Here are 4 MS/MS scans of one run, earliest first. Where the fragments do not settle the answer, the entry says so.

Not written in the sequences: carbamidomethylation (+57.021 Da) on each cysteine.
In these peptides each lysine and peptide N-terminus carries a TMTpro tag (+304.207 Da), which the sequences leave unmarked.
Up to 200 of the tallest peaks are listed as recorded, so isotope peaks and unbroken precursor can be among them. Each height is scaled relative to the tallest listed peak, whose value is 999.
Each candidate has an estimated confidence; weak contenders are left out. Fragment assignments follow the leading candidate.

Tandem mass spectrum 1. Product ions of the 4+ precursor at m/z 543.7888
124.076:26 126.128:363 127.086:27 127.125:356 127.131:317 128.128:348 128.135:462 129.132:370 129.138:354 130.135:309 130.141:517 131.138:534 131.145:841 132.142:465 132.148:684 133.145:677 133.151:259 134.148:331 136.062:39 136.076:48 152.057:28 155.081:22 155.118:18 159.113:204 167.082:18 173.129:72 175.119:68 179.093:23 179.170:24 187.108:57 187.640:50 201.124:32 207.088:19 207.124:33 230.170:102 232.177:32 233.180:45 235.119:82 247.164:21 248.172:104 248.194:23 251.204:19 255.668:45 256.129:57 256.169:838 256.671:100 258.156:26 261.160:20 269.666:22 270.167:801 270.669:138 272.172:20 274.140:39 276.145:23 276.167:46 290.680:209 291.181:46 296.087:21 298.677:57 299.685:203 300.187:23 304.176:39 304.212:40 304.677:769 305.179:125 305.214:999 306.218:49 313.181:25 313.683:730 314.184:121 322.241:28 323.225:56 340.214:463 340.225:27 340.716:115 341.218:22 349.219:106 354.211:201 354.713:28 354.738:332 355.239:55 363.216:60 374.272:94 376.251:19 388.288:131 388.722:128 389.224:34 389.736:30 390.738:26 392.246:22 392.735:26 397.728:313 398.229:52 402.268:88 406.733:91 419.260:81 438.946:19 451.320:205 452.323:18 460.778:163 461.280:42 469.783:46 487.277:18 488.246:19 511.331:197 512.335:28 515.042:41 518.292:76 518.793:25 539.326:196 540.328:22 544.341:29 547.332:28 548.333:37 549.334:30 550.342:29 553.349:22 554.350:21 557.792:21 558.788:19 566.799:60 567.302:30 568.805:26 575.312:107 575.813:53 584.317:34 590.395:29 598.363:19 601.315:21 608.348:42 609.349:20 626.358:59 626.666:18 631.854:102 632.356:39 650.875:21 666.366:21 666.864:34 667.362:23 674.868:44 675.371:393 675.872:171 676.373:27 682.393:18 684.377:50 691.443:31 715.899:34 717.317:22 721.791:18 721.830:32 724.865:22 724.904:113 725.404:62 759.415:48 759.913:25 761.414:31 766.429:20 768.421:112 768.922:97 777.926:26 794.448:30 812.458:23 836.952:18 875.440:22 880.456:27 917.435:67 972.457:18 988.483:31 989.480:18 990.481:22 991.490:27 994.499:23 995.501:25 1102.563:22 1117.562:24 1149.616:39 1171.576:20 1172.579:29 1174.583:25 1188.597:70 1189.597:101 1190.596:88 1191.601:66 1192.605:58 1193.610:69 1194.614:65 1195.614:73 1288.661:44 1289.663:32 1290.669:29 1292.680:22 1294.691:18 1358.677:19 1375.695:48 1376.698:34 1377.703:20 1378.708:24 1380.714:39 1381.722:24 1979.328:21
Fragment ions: y1 at 451.32, y2^2 at 304.21, y3^2 at 354.74, y4^2 at 419.26, b1 at 402.27, b2 at 539.33, b2^2 at 270.17, b3 at 626.36, b3^2 at 313.68, b4^2 at 363.22, b5 at 812.46, b5^2 at 406.73, y2-NH3 at 590.40, y3-NH3 at 691.44, y5-H3PO4^2 at 460.78, y6-H3PO4^2 at 518.29, y7-H3PO4 at 1149.62, y7-H3PO4^2 at 575.31, y8-H3PO4^2 at 631.85, y9-H3PO4^2 at 675.37, y10-H3PO4^2 at 724.90, y11-H3PO4^2 at 768.42, y12-H3PO4^2 at 836.95, b2-H2O^2 at 261.16, b3-H2O at 608.35, b3-H2O^2 at 304.68, b4-H2O^2 at 354.21, b5-H2O at 794.45, b5-H2O^2 at 397.73, b8-H2O^2 at 568.81, a1 at 374.27, a2 at 511.33, a3 at 598.36, int(SV-CO) at 159.11, int(SL-CO) at 173.13, int(SV) at 187.11, int(SL) at 201.12, int(SVS-H2O) at 256.13, int(TR) at 258.16, int(SVS) at 274.14, tag ion at 305.21, tag reporter at 126.13, tag reporter at 127.13, tag reporter at 127.13, tag reporter at 128.13, tag reporter at 128.14, tag reporter at 129.13, tag reporter at 129.14, tag reporter at 130.14, tag reporter at 130.14, tag reporter at 131.14, tag reporter at 131.15, tag reporter at 132.14, tag reporter at 132.15, tag reporter at 133.15, tag reporter at 133.15, tag reporter at 134.15, b2^2 M+1 at 270.67, b3-H2O^2 M+1 at 305.18, tag ion M+1 at 306.22, b3^2 M+1 at 314.18, b4-H2O^2 M+1 at 354.71, y3^2 M+1 at 355.24, b5-H2O^2 M+1 at 398.23, y1 M+1 at 452.32, y5-H3PO4^2 M+1 at 461.28, a2 M+1 at 512.34, y6-H3PO4^2 M+1 at 518.79, b2 M+1 at 540.33, y7-H3PO4^2 M+1 at 575.81, b3-H2O M+1 at 609.35, y8-H3PO4^2 M+1 at 632.36, y9-H3PO4^2 M+1 at 675.87, y9-H3PO4^2 M+2 at 676.37, y10-H3PO4^2 M+1 at 725.40, y11-H3PO4^2 M+1 at 768.92
Leading candidate: PHSVSLNDT[Phospho]ETRK [90%]; alternatively PHSVS[Phospho]LNDTETRK [10%]
The site of the modification is ambiguous.

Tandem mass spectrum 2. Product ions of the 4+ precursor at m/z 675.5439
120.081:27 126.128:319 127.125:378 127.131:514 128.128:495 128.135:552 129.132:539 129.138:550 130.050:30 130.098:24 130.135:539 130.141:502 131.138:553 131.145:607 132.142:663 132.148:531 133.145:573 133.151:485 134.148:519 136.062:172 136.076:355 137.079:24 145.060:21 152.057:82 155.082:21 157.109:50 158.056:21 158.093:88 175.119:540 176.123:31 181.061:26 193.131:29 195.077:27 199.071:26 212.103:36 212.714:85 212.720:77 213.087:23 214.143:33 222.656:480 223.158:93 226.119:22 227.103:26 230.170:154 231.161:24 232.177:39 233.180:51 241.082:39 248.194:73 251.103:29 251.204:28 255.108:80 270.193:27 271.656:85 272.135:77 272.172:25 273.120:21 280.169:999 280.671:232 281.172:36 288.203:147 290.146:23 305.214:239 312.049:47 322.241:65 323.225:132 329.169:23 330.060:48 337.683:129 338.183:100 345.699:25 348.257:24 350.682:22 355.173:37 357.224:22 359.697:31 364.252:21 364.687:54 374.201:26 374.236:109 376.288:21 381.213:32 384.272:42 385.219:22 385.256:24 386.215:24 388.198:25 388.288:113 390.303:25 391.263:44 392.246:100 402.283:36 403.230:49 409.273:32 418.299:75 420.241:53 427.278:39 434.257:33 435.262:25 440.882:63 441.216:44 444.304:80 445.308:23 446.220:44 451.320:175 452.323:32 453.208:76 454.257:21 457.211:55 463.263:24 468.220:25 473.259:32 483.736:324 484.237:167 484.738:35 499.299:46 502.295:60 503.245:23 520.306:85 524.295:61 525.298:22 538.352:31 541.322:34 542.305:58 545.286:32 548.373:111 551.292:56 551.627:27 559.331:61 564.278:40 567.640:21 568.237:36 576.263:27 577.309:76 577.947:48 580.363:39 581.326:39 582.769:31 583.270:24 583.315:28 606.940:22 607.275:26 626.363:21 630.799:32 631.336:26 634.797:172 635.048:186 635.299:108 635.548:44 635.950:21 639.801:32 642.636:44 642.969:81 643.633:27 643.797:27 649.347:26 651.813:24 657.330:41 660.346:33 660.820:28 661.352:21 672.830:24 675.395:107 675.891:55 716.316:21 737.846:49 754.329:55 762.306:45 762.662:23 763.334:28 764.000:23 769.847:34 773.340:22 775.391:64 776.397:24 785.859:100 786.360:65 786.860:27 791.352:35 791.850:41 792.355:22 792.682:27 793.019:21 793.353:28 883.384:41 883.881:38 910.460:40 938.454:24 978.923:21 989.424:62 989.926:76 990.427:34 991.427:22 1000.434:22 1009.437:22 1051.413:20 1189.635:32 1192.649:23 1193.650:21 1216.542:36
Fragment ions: y1 at 175.12, y2 at 288.20, y3 at 444.30, y3^2 at 222.66, y4 at 559.33, y4^2 at 280.17, y5^2 at 337.68, y7^2 at 483.74, b1 at 392.25, b2 at 520.31, b3 at 649.35, y1-H2O at 157.11, y1-NH3 at 158.09, y2-H2O at 270.19, y3-NH3 at 427.28, y3-NH3^2 at 214.14, y4-H2O at 541.32, y4-NH3 at 542.31, y4-NH3^2 at 271.66, y5-NH3 at 657.33, y5-NH3^2 at 329.17, b2-H2O at 502.30, b3-H2O at 631.34, b5-H3PO4 at 775.39, b6-H3PO4 at 938.45, b8-H3PO4 at 1216.54, a1 at 364.25, int(DR) at 272.14, int(DRL) at 385.22, immonium Y at 136.08, tag ion at 305.21, tag reporter at 126.13, tag reporter at 127.13, tag reporter at 127.13, tag reporter at 128.13, tag reporter at 128.14, tag reporter at 129.13, tag reporter at 129.14, tag reporter at 130.14, tag reporter at 130.14, tag reporter at 131.14, tag reporter at 131.15, tag reporter at 132.14, tag reporter at 132.15, tag reporter at 133.15, tag reporter at 133.15, tag reporter at 134.15, immonium Y M+1 at 137.08, y1 M+1 at 176.12, y3^2 M+1 at 223.16, y4^2 M+1 at 280.67, y4^2 M+2 at 281.17, y5^2 M+1 at 338.18, y3 M+1 at 445.31, y7^2 M+1 at 484.24, y7^2 M+2 at 484.74, b5-H3PO4 M+1 at 776.40
Leading candidate: SQES[Phospho]GYYDRM[Oxidation]DYEDDRLR as its M+1 isotope [90%]

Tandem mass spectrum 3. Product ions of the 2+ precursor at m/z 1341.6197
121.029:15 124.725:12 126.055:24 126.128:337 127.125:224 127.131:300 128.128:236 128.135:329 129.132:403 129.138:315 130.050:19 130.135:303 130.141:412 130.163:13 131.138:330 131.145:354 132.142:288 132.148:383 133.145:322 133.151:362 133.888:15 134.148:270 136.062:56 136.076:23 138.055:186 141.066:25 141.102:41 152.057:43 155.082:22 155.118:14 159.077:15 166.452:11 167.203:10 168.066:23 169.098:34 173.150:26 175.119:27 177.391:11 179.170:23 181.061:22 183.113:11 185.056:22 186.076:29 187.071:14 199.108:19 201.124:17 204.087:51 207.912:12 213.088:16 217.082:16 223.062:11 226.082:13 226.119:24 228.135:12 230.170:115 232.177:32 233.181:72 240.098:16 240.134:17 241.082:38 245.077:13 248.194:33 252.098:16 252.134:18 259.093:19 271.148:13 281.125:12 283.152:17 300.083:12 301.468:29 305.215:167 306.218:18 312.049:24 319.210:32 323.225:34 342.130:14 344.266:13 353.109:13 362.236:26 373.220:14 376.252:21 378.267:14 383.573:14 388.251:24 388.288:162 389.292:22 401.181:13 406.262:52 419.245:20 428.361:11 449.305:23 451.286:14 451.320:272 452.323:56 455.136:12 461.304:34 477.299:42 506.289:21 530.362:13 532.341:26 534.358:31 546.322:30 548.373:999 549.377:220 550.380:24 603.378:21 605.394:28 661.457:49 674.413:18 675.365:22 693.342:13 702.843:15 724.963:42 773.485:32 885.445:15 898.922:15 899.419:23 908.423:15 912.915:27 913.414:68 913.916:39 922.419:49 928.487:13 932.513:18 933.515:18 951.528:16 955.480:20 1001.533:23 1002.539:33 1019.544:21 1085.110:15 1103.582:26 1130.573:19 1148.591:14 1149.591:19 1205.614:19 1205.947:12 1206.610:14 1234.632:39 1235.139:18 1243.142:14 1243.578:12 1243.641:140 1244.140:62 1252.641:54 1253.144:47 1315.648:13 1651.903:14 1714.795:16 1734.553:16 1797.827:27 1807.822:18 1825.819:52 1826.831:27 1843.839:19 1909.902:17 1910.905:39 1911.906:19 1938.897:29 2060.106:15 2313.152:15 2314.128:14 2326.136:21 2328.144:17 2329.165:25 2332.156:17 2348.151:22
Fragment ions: y1 at 451.32, y2 at 548.37, y3 at 661.46, b1 at 406.26, b2 at 477.30, y2-H2O at 530.36, b3-H3PO4 at 546.32, b4-H3PO4 at 675.37, b6-H3PO4 at 932.51, b7-H3PO4 at 1019.54, b8-H3PO4 at 1148.59, b9-H3PO4 at 1205.61, a1 at 378.27, a2 at 449.31, immonium Y at 136.08, tag ion at 305.22, tag reporter at 126.13, tag reporter at 127.13, tag reporter at 127.13, tag reporter at 128.13, tag reporter at 128.14, tag reporter at 129.13, tag reporter at 129.14, tag reporter at 130.14, tag reporter at 130.14, tag reporter at 131.14, tag reporter at 131.15, tag reporter at 132.14, tag reporter at 132.15, tag reporter at 133.15, tag reporter at 133.15, tag reporter at 134.15, tag ion M+1 at 306.22, y1 M+1 at 452.32, y2 M+1 at 549.38, y2 M+2 at 550.38, b6-H3PO4 M+1 at 933.52, b8-H3PO4 M+1 at 1149.59, b9-H3PO4 M+1 at 1206.61
Leading candidate: TAS[Phospho]ETRSEGSEY[Phospho]EEIPK as its M+1 isotope [40%]; alternatively TAS[Phospho]ETRSEGS[Phospho]EYEEIPK as its M+1 isotope [35%]; alternatively TASETRS[Phospho]EGSEY[Phospho]EEIPK as its M+1 isotope [5%]; alternatively TASET[Phospho]RSEGSEY[Phospho]EEIPK as its M+1 isotope [5%]
The site of the modification is ambiguous.

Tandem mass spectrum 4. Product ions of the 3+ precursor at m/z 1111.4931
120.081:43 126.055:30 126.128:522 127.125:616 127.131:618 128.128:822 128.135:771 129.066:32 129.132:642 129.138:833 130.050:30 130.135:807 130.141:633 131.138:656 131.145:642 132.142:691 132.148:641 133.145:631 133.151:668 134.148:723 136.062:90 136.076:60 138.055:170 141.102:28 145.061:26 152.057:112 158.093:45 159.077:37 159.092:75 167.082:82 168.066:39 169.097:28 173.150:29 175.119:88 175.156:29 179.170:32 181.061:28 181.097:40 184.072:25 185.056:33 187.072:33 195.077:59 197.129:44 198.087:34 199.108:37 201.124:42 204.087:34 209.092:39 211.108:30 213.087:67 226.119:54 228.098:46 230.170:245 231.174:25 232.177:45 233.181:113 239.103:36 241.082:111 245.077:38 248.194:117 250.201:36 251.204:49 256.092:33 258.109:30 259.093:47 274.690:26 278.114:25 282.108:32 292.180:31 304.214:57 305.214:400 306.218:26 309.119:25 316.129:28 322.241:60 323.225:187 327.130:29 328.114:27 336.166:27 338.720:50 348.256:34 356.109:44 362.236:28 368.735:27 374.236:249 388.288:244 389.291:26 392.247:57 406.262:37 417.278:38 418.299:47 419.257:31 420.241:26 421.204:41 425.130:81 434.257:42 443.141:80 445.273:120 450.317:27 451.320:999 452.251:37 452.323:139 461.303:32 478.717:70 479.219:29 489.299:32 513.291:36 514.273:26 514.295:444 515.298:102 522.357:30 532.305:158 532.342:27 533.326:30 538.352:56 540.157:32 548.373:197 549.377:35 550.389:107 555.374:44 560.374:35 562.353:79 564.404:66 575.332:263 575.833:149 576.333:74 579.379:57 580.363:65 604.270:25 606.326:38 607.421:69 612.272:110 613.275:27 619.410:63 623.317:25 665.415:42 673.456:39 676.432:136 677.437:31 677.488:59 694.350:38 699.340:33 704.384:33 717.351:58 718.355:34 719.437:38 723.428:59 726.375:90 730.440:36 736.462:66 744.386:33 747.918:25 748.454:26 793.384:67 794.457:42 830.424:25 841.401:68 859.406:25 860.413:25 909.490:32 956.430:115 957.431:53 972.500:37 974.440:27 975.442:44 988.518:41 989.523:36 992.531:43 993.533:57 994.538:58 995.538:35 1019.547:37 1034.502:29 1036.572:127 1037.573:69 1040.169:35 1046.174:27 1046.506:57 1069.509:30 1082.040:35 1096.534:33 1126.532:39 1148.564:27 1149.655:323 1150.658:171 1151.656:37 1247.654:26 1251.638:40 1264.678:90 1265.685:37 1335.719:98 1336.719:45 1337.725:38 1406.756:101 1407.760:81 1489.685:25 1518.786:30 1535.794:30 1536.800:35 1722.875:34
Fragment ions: y1 at 451.32, y2 at 607.42, y2^2 at 304.21, y3 at 736.46, y3^2 at 368.74, y6 at 1036.57, y7 at 1149.66, y7^2 at 575.33, y8 at 1264.68, y9 at 1335.72, y10 at 1406.76, y11 at 1535.79, b1 at 392.25, y3-NH3 at 719.44, y6-NH3 at 1019.55, y8-NH3 at 1247.65, b2-H2O at 445.27, b3-H3PO4 at 532.31, b3-H2O at 612.27, b5-H3PO4 at 744.39, b6-H3PO4 at 859.41, b7-H3PO4 at 974.44, int(AAD) at 258.11, int(PDD) at 328.11, int(PDDD) at 443.14, immonium W at 159.09, tag ion at 305.21, tag reporter at 126.13, tag reporter at 127.13, tag reporter at 127.13, tag reporter at 128.13, tag reporter at 128.14, tag reporter at 129.13, tag reporter at 129.14, tag reporter at 130.14, tag reporter at 130.14, tag reporter at 131.14, tag reporter at 131.15, tag reporter at 132.14, tag reporter at 132.15, tag reporter at 133.15, tag reporter at 133.15, tag reporter at 134.15, tag ion M+1 at 306.22, y1 M+1 at 452.32, y7^2 M+1 at 575.83, y7^2 M+2 at 576.33, b3-H2O M+1 at 613.28, b6-H3PO4 M+1 at 860.41, b7-H3PO4 M+1 at 975.44, y6 M+1 at 1037.57, y7 M+1 at 1150.66, y7 M+2 at 1151.66, y8 M+1 at 1265.69, y9 M+1 at 1336.72, y9 M+2 at 1337.73, y10 M+1 at 1407.76, y11 M+1 at 1536.80
Leading candidate: SAS[Phospho]PDDDLGS[Phospho]SNWEAADLGNEERK as its M+1 isotope [25%]; alternatively SAS[Phospho]PDDDLGSS[Phospho]NWEAADLGNEERK as its M+1 isotope [25%]; alternatively SAS[Phospho]PDDDLGS[Phospho]SN[Deamidated]WEAADLGNEERK [15%]; alternatively S[Phospho]AS[Phospho]PDDDLGSSNWEAADLGNEERK as its M+1 isotope [10%]

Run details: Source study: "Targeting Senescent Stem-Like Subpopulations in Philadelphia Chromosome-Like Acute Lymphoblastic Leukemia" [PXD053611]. Source organism: Mus musculus. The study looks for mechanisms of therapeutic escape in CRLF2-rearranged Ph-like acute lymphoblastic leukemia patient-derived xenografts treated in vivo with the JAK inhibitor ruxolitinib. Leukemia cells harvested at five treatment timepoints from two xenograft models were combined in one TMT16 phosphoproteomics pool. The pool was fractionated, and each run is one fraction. Sample details: run type: fraction series; material: leukemia cells from xenograft; health: CRLF2-rearranged Ph-like B-cell acute lymphoblastic leukemia; treatment: ruxolitinib in vivo; extract: TiO2 phosphopeptide enrichment; mixed channels: ruxolitinib 0, 3, 7, 28, 56 days in two xenograft models; fraction: 6. Enzyme: trypsin. Spectra from Q Exactive HF, fragmentation method HCD.